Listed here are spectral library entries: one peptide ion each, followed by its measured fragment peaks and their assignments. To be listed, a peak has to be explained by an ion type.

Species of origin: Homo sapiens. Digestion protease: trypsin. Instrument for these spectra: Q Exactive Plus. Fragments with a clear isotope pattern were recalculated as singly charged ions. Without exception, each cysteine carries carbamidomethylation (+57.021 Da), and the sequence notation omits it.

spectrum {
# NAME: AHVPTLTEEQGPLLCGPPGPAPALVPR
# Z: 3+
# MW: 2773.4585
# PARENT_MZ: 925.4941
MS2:
127.087 <3> (internal GP-28)
155.081 <4> (internal GP)
209.103 <4> (b2)
272.172 <18> (y2)
308.172 <8> (b3)
331.143 <4> (internal LCG)
371.239 <4> (y3)
630.816 <3> (b12(2+))
652.415 <8> (y6)
820.501 <12> (y8)
849.437 <3> (b8)
877.522 <5> (y9)
974.579 <28> (y10)
978.482 <3> (b9)
1071.632 <100> (y11)
1106.551 <6> (b10)
1128.655 <34> (y12)
1163.569 <6> (b11)
1288.679 <25> (y13)
1345.704 <9> (a13)
1373.703 <12> (b13)
1401.744 <4> (y14)
1486.789 <7> (b14)
1611.887 <5> (y16)
1668.909 <3> (y17)
1703.852 <16> (b16)
}
How sure: confident, 99%